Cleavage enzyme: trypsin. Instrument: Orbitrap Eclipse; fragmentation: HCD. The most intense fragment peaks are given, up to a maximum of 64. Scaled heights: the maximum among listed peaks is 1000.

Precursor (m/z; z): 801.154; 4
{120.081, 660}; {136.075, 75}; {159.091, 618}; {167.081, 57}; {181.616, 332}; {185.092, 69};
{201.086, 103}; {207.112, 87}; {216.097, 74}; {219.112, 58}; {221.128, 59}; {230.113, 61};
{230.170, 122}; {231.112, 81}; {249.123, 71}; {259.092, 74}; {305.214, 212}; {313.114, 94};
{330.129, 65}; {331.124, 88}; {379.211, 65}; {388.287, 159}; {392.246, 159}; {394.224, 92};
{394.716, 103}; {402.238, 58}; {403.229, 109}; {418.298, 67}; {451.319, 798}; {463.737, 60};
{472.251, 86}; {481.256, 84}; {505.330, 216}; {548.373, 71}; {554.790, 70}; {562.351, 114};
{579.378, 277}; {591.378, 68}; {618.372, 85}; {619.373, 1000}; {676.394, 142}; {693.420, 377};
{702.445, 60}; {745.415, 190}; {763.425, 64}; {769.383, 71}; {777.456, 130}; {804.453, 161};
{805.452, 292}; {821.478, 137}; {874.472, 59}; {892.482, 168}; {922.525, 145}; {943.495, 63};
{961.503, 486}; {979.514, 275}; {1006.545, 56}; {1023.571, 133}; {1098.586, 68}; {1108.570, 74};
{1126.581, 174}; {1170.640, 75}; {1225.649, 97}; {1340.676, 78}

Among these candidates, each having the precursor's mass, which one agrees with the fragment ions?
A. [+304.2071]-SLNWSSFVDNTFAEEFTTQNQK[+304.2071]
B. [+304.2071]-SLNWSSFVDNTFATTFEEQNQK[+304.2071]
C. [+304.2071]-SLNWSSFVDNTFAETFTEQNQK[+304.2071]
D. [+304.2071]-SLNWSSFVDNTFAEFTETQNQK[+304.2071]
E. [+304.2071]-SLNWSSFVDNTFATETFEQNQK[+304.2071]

A, namely [+304.2071]-SLNWSSFVDNTFAEEFTTQNQK[+304.2071].

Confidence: very strong
Interpreted peaks: 120.081 Imm-F | 159.091 Imm-W | 201.086 int(AE) | 216.097 int(NT) | 219.112 int(FA) | 221.128 int(TF-CO) | 230.113 int(TQ) | 231.112 int(TF-H2O) | 249.123 int(TF) | 259.092 int(EE) | 305.214 tag ion | 313.114 int(DNT-H2O) | 330.129 int(AEE) | 331.124 int(DNT) | 392.246 b1 | 451.319 y1 | 505.330 b2 | 562.351 y2-NH3 | 579.378 y2 | 591.378 a3 | 619.373 b3 | 676.394 y3-NH3 | 693.420 y3 | 777.456 a4 | 804.453 y4-NH3 | 805.452 b4 | 821.478 y4 | 874.472 b5-H2O | 892.482 b5 | 922.525 y5 | 961.503 b6-H2O | 979.514 b6 | 1006.545 y6-NH3 | 1023.571 y6 | 1098.586 a7 | 1108.570 b7-H2O | 1126.581 b7 | 1170.640 y7 | 1225.649 b8 | 1340.676 b9